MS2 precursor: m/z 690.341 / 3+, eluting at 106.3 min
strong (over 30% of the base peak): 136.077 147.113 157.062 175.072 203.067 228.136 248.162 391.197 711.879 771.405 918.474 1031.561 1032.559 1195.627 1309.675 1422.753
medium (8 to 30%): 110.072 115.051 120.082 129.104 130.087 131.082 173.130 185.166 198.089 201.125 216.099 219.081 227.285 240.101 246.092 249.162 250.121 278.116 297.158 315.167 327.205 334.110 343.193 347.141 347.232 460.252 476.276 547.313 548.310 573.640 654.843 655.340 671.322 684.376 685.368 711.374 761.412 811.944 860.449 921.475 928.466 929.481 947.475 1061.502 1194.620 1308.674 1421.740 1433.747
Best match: SDMNTVLNYIFSHAQ(+0.98)VTK (confident, 99%)
Modifications: deamidation on Q15 | Explained intensity: 69% | Observed mass: 2068.001 Da | Order not shown by the fragments: S1-D2, N4-V6
What each peak is:
m/z 110.072: imm(H)
m/z 120.082: imm(F)
m/z 129.104: y1-H2O
m/z 130.087: y1-NH3
m/z 136.077: imm(Y)
m/z 147.113: y1
m/z 173.130: internal TV-CO
m/z 175.072: a2
m/z 198.089: internal NT-H2O
m/z 201.125: internal TV
m/z 203.067: b2
m/z 216.099: internal NT
m/z 228.136: internal LN
m/z 246.092: internal MN
m/z 248.162: y2
m/z 250.121: internal NY-CO
m/z 278.116: internal NY
m/z 297.158: internal NTV-H2O
m/z 315.167: internal NTV
m/z 327.205: internal VLN
m/z 334.110: b3
m/z 347.141: internal MNT
m/z 347.232: y3
m/z 476.276: y4
m/z 547.313: y5
m/z 654.843: y11 2+
m/z 684.376: y6
m/z 711.374: y12 2+
m/z 771.405: y7
m/z 918.474: y8
m/z 1031.561: y9
m/z 1032.559: y9 13C
m/z 1194.620: y10
m/z 1195.627: y10 13C
m/z 1308.674: y11
m/z 1309.675: y11 13C
m/z 1421.740: y12

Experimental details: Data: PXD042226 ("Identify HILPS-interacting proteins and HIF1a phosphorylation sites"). Organism of origin: Homo sapiens. Conditions of this sample: material: RNA pull-down eluate; treatment: bait: biotinylated sense HILPS RNA. The proteins were cleaved with trypsin. Fragmentation: HCD; instrument: Q Exactive.